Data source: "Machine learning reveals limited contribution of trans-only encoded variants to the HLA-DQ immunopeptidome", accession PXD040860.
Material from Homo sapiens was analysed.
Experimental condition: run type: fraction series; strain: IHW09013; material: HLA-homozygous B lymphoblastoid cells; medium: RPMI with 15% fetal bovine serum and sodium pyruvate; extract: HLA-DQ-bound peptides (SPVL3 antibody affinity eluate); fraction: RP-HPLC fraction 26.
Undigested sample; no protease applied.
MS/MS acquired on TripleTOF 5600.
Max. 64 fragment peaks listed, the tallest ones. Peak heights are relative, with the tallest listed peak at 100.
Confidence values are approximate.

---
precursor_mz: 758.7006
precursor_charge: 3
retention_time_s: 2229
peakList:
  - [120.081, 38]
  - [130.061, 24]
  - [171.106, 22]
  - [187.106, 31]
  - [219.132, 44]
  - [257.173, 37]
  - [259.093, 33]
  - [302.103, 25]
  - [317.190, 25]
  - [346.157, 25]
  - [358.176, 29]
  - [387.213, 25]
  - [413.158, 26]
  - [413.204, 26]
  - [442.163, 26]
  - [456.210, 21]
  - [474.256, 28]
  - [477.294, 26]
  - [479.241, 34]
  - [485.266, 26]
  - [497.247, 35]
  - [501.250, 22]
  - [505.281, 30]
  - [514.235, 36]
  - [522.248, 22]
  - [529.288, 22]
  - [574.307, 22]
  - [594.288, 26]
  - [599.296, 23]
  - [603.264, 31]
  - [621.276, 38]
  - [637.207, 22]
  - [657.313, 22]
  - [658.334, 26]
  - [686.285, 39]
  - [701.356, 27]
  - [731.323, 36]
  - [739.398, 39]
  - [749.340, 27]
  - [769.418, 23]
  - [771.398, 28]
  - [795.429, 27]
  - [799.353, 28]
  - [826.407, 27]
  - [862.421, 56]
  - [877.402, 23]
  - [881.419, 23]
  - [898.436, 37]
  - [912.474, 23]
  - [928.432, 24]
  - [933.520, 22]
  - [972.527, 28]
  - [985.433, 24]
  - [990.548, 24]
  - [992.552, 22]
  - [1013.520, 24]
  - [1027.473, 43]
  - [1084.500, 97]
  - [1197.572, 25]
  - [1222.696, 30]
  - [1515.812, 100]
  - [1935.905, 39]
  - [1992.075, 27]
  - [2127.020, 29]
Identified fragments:
y2-H2O 259.093
y5-H2O 603.264
y5 621.276
internal PGEESW 686.285
y6-H2O 731.323
y6 749.340
y7 862.421
b8 898.436
b9 1027.473
b10 1084.500
b11 1197.572
b19 2127.020
Putative peptide: VPGEESWLEGLSQIQKESEE
Est. probability: 90%
Chemical formula: C98H152N24O38
Mass error: +4.4 ppm
Intensity explained: 25%
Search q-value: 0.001
Protein: GTPase IMAP family member 6 (GIMAP6, Q6P9H5)
Stretches of unproven order: V1-L8, S12-Q13, K16-E19